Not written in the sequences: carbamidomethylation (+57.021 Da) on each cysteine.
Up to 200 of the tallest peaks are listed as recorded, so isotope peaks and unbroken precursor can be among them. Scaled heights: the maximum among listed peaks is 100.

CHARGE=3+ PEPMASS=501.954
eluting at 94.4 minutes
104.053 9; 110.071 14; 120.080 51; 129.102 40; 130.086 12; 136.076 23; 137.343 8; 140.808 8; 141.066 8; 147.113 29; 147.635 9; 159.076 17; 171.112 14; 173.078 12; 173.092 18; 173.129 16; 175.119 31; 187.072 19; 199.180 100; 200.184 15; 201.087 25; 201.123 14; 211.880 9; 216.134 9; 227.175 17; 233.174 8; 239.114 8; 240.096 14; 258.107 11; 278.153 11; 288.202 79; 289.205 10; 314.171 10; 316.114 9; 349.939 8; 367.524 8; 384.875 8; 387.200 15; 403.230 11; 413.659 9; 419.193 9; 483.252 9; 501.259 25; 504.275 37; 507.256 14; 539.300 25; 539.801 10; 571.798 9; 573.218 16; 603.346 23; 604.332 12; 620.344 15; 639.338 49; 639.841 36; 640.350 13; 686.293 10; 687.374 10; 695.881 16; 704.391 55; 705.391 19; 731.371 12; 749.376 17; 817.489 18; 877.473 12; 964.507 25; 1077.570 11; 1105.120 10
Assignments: 199.180 is a2+, 639.338 is y12++, 129.102 is y1-H2O+, 639.841 is y12++ isotope, 147.113 is y1+, 539.300 is y10++, 964.507 is y9+, 749.376 is y7+, 227.175 is b2+, 695.881 is y13++, 200.184 is a2+ isotope, 620.344 is y6+, 507.256 is y5+, 130.086 is y1-NH3+, 877.473 is y8+, 731.371 is y7-H2O+, 278.153 is y2+, 314.171 is IAE internal, 687.374 is y13-NH3++, 539.801 is y10++ isotope, 104.053 is imm. M
Putative peptide: LIAELSKELGTAMK (prob. 0.99)
Explained intensity: 38%
Bonds covered: 10 of 13
Source protein: Pyridoxal 5'-phosphate synthase subunit PdxS (pdxS, A0ABN3ZF65)
Residues: 263-276
Species: Bacillus atrophaeus
Looks chimeric with: GEEQEIITVTDLR, charge 3, m/z 501.60; its peaks: 175.119 is y1+, 187.072 is b2+, 288.202 is y2+, 316.114 is b3+, 403.230 is y3+, 504.275 is y4+, 603.346 is y5+, 686.293 is b6+, 704.391 is y6+

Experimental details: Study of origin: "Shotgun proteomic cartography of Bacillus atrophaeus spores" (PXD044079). The sample was obtained from Bacillus atrophaeus ATCC 9372. Experimental condition: strain: ATCC 9372; material: spores; extract: SDS-PAGE single band, trypsin digest. Protein cleavage by trypsin. Instrument used: Q Exactive HF.